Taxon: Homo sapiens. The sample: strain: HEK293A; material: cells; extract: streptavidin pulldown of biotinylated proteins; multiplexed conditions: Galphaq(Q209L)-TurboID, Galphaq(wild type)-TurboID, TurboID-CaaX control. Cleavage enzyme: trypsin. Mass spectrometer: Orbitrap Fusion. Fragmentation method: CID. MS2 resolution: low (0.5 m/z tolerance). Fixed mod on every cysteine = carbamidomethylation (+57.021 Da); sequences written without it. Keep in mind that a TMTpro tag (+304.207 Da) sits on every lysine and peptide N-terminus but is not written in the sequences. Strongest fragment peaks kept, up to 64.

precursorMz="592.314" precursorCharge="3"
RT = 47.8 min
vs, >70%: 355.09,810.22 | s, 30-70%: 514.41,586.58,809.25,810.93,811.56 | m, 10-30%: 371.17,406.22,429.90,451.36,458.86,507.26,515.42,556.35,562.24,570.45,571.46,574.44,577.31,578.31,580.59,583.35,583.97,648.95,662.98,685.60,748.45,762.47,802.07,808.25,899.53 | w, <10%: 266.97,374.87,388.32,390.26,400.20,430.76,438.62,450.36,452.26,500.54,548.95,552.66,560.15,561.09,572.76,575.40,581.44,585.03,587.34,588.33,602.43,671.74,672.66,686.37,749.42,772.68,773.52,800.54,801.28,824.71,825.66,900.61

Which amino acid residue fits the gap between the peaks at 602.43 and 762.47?
Gap of 160.04 observed, consistent with residue mass 160.03 for cysteine (C) with carbamidomethylation.

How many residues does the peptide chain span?
Residue count: 9.

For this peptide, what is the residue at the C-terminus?
It is lysine (K).

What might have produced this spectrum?
TPVCHQCHK (99%)

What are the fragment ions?
y3^2+ = 374.87 | b1 = 406.22 | y4^2+ = 438.62 | b5^2+ = 450.36 | y1 = 451.36 | y1 M+1 = 452.26 | y5^2+ = 507.26 | b6^2+ = 514.41 | y2-H2O = 570.45 | a3 = 574.44 | prec-H2O^3+ = 586.58 | b3 = 602.43 | b8^2+ = 662.98 | y8^2+ = 685.60 | y3 = 748.45 | y3 M+1 = 749.42 | b4 = 762.47 | b5 = 899.53 | b5 M+1 = 900.61

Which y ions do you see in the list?
y1, y3, y4, y5 and y8.

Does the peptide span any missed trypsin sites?
The peptide contains none.